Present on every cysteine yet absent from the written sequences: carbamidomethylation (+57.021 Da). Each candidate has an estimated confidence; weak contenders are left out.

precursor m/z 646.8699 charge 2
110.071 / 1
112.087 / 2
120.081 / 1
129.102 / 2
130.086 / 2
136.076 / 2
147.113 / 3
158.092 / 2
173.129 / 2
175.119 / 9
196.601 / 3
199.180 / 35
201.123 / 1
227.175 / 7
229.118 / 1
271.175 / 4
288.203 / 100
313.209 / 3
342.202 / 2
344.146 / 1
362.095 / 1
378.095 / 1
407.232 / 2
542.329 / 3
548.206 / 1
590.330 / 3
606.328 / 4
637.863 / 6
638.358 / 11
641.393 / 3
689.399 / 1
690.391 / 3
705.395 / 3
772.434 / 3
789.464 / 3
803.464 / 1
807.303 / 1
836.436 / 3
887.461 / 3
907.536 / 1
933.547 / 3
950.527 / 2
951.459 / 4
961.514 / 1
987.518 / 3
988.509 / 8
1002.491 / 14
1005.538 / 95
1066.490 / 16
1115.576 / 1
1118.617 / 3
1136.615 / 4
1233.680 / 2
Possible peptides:
1. RSVFSLVTDLR [0.99]
Intensity explained: 67%; Protein: DEAD/DEAH box helicase (SMACR_01134, A0A8S8ZM46); Residues: 1091-1101; Organism: Sordaria macrospora; Stretches of unproven order: S2-V3, S5-L6, T8-D9
Fragment matches: 175.119 -> y1 | 288.203 -> y2 | 803.464 -> y7 | 950.527 -> y8 | 1136.615 -> y10 | 690.391 -> b6 | 789.464 -> b7 | 1005.538 -> b9 | 1118.617 -> b10 | 158.092 -> y1-NH3 | 271.175 -> y2-NH3 | 772.434 -> b7-NH3 | 987.518 -> b9-H2O | 988.509 -> b9-NH3 | 637.863 -> parent-H2O(2+) | 638.358 -> parent-NH3(2+) | 173.129 -> internal SL-CO | 201.123 -> internal SL | 229.118 -> internal DL | 112.087 -> imm(R-NH3) | 120.081 -> imm(F)

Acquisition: The sample is from Sordaria macrospora. The sample: strain: R19027 (wild type); genotype: wild type; genome: PRJNA391581; material: mycelium; time: 7 days; medium: BMM liquid medium; method: trypsin digestion, pH 8. The protease here was trypsin.